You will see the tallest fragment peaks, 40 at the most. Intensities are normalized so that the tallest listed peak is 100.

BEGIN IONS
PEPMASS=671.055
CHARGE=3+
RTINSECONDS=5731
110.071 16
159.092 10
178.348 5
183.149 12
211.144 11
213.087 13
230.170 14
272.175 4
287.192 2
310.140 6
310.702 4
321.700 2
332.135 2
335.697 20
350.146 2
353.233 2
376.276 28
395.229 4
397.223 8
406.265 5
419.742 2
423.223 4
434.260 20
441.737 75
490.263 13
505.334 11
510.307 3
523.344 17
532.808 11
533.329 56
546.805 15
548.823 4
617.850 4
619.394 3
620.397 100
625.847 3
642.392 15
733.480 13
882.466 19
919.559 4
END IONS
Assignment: [TMT6plex]-GFVHPDPLWIPFK[TMT6plex] [99%]
Modifications: a TMT 6/10/11-plex tag on the N-terminus and a TMT 6/10/11-plex tag on K13
Calculated mass: 2010.1497 Da
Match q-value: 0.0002
Source protein: Condensin complex subunit 1 (NCAPD2, Q15021)
Residues: 856-868
Organism: Homo sapiens
Residues the ladder does not order: P5-D6
Fragment matches:
110.071,Imm-H
159.092,Imm-W
183.149,internal-PL-CO
211.144,internal-PL
213.087,internal-PD
230.170,intact tag
287.192,b(1)
310.140,internal-PDP
310.702,y(3)²⁺
335.697,b(4)²⁺
350.146,internal-HPD
376.276,y(1)
397.223,internal-PLW
406.265,a(2)
423.223,internal-PDPL
434.260,b(2)
441.737,b(6)²⁺
490.263,b(7)²⁺
505.334,a(3)
510.307,internal-PLWI
523.344,y(2)
533.329,b(3)
546.805,b(8)²⁺
620.397,y(3)
733.480,y(4)
882.466,b(6)
919.559,y(5)

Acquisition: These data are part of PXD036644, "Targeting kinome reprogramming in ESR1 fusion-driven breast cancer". Organisms in this study: Homo sapiens and Mus musculus. Experimental condition: material: patient-derived xenograft tumor; clinical group: ER-positive breast cancer; fraction: 04. Enzymatic digestion was performed using trypsin. How were the spectra acquired? On LTQ Orbitrap, using HCD.